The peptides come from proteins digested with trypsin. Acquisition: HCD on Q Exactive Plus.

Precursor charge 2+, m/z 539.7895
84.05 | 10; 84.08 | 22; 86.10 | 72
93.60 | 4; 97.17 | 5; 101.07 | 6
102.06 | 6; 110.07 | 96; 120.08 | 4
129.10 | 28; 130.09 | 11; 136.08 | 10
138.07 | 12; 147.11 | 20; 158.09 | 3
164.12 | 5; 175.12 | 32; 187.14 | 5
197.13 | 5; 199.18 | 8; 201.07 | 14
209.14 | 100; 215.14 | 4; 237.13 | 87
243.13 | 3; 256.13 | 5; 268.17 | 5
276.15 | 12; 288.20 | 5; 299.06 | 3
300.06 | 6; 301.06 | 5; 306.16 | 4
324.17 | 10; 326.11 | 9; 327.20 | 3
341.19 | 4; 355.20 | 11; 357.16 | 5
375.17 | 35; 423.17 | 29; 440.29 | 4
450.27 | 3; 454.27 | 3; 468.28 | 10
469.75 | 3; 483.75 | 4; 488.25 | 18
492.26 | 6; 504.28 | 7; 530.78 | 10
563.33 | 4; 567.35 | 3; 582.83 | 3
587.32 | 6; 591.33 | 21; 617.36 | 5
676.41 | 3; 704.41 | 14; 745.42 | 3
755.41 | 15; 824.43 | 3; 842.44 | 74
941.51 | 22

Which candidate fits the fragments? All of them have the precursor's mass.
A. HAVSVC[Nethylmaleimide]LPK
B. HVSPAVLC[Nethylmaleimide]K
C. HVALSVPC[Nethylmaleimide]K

It's B: HVSPAVLC[Nethylmaleimide]K.

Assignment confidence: near certain
Peak assignments: 209.14 = a(2), 110.07 = immonium H, 237.13 = b(2), 842.44 = y(7), 86.10 = immonium L/I, 375.17 = y(2), 129.10 = y(1)-H2O, 941.51 = y(8), 84.08 = immonium K-NH3, 591.33 = b(6), 147.11 = y(1), 488.25 = y(3), 755.41 = y(6), 704.41 = b(7), 355.20 = internal-VSPA, 130.09 = y(1)-NH3, 530.78 = prec-H2O++, 324.17 = b(3), 492.26 = b(5), 587.32 = y(4), 256.13 = internal-SPA, 357.16 = y(2)-H2O, 268.17 = internal-PAV, 563.33 = a(6), 306.16 = b(3)-H2O, 824.43 = y(7)-H2O, 676.41 = a(7)